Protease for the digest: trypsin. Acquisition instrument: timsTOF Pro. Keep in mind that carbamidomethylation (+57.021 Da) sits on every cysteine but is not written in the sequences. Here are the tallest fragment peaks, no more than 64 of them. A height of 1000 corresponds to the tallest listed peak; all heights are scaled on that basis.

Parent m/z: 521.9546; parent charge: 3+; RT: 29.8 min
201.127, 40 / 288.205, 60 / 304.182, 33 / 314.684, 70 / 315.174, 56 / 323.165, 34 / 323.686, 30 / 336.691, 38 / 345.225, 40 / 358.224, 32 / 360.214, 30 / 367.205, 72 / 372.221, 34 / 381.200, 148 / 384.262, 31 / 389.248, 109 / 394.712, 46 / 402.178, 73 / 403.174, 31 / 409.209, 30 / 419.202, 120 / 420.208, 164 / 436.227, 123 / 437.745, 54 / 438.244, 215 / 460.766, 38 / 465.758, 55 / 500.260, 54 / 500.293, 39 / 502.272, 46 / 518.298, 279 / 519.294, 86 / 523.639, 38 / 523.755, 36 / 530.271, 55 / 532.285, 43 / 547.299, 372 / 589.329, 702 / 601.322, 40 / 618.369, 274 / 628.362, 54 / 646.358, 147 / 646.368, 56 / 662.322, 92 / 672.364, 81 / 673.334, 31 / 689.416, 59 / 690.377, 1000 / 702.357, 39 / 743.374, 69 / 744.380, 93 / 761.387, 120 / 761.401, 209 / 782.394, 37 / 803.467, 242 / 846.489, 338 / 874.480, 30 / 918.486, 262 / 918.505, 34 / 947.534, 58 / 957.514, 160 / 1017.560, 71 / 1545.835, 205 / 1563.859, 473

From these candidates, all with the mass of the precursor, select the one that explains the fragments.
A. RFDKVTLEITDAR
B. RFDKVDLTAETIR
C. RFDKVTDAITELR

The peptide is RFDKVDLTAETIR (B). How many b and y ions does each candidate match? 7 for A, 17 for B and 9 for C.

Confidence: high, 99%
Ion assignments:
m/z 288.205: y2
m/z 389.248: y3
m/z 518.298: y4
m/z 589.329: y5
m/z 690.377: y6
m/z 803.467: y7
m/z 918.486: y8
m/z 1017.560: y9
m/z 304.182: b2
m/z 419.202: b3
m/z 547.299: b4
m/z 646.368: b5
m/z 323.686: b5^2+
m/z 761.387: b6
m/z 381.200: b6^2+
m/z 874.480: b7
m/z 437.745: b7^2+
m/z 372.221: y3-NH3
m/z 672.364: y6-H2O
m/z 336.691: y6-H2O^2+
m/z 402.178: b3-NH3
m/z 530.271: b4-NH3
m/z 628.362: b5-H2O
m/z 314.684: b5-H2O^2+
m/z 315.174: b5-NH3^2+
m/z 743.374: b6-H2O
m/z 744.380: b6-NH3
m/z 957.514: b8-H2O
m/z 618.369: a5
m/z 846.489: a7
m/z 1563.859: p